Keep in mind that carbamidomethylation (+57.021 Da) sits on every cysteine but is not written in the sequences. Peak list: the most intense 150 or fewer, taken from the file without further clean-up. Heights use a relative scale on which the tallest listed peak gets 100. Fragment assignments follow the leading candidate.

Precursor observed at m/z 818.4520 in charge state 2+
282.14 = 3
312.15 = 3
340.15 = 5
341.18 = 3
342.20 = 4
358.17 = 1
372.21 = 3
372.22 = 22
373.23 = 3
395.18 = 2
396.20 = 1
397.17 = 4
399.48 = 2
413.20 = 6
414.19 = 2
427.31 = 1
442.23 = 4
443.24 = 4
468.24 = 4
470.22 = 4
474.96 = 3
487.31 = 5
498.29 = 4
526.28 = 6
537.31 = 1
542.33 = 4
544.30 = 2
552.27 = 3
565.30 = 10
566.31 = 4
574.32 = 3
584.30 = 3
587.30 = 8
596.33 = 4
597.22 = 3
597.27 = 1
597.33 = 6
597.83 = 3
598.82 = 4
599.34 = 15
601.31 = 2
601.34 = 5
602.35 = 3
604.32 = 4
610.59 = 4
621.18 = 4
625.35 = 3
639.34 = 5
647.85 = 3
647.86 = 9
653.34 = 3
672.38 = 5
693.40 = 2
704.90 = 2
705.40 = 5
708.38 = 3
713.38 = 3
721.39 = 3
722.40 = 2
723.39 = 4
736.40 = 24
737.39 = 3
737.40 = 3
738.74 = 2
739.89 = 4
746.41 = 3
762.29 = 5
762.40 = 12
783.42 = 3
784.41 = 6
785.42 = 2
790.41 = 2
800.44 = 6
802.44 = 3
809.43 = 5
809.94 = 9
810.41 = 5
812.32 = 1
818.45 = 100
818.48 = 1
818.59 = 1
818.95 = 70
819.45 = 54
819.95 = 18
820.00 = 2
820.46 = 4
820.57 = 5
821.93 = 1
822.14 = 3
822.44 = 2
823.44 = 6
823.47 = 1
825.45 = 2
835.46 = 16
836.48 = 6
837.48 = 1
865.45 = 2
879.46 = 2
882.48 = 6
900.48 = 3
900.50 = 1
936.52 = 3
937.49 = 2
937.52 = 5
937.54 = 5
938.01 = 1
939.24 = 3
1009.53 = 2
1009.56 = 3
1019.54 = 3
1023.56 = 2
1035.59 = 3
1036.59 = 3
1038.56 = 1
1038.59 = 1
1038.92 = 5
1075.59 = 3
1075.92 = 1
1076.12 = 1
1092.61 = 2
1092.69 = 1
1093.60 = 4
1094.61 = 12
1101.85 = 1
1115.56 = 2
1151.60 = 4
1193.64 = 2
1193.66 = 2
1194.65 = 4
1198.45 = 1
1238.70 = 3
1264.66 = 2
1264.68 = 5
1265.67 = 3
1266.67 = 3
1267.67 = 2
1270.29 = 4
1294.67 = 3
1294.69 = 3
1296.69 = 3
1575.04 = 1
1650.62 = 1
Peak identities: {"372.22": "y3", "542.33": "y5", "599.34": "y6", "736.40": "y7", "835.46": "y8", "936.52": "y9", "1035.59": "y10", "1092.61": "y11", "1193.66": "y12", "597.33": "y12²⁺", "1294.69": "y13", "647.86": "y13²⁺", "342.20": "b3", "443.24": "b4", "544.30": "b5", "601.31": "b6", "900.50": "b9", "1094.61": "b11", "1151.60": "b12", "1264.68": "b13", "1075.59": "y11-NH3", "639.34": "y13-NH3²⁺", "526.28": "b5-H2O", "783.42": "b8-H2O", "882.48": "b9-H2O", "1019.54": "b10-H2O", "809.43": "p-H2O²⁺", "809.94": "p-NH3²⁺", "818.45": "p²⁺", "373.23": "y3+i", "597.83": "y12²⁺+i", "737.40": "y7+i", "818.95": "p²⁺+i", "819.45": "p²⁺+2i", "819.95": "p²⁺+3i", "1036.59": "y10+i"}
ID: IDLTTGVTVHGGIPQK (firm, 99%)
Modified residues: none
Theoretical neutral mass: 1634.8992 Da
Error: -5.9 ppm
Intensity explained: 57%
Bonds covered: 11 of 15
Observed mass: 1634.889 Da
Termini: one end was not made by the enzyme
Residues whose order the peaks leave open: I1-L3, P14-K16

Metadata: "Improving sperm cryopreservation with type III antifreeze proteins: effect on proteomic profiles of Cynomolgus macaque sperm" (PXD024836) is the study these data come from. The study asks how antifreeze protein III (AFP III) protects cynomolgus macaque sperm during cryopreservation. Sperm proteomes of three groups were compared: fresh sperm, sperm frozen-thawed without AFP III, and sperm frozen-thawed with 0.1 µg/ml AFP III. Sample details: organism: Macaca fascicularis; material: sperm. Enzyme: trypsin. The data come from timsTOF Pro.